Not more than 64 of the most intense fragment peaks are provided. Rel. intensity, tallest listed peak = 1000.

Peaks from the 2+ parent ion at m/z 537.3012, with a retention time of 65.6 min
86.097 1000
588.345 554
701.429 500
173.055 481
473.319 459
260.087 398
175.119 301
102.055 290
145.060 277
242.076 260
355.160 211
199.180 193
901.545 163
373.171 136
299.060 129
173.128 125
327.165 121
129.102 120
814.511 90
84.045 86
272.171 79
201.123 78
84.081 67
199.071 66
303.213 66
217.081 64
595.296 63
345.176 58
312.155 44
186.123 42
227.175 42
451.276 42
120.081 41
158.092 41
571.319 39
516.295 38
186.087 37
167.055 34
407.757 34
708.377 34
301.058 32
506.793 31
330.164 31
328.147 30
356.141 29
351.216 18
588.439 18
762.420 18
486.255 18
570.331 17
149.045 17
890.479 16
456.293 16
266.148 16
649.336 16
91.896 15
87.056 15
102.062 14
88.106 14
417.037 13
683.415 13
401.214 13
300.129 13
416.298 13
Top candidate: [Carbamyl]-ESLIDGIKR 65%; else [Carbamyl]-ESILDGLKR 35%
Mass alone cannot separate the I and L versions.
Neutral mass: 1072.588 Da
What each peak is under the best match:
- y1, 175.119
- y2, 303.213
- y3, 416.298
- y4, 473.319
- y5, 588.345
- y6, 701.429
- y6²⁺, 351.216
- y7, 814.511
- y7²⁺, 407.757
- y8, 901.545
- y8²⁺, 451.276
- b1, 173.055
- b2, 260.087
- b3, 373.171
- b4, 486.255
- y1-NH3, 158.092
- y4-NH3, 456.293
- y5-H2O, 570.331
- y5-NH3, 571.319
- y6-H2O, 683.415
- b2-H2O, 242.076
- b3-H2O, 355.160
- a1, 145.060
- a3, 345.176
- SL-CO internal, 173.128
- LI-CO internal, 199.180
- SL internal, 201.123
- LI internal, 227.175
- immonium E-H2O, 84.045
- immonium K-NH3, 84.081
- immonium L/I, 86.097
- immonium E, 102.055

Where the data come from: The sample under study is from Homo sapiens. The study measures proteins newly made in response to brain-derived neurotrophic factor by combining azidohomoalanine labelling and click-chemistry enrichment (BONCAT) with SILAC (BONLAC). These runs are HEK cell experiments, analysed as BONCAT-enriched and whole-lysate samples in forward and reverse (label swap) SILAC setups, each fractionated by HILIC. Enzyme: trypsin. How were the ions fragmented? By HCD.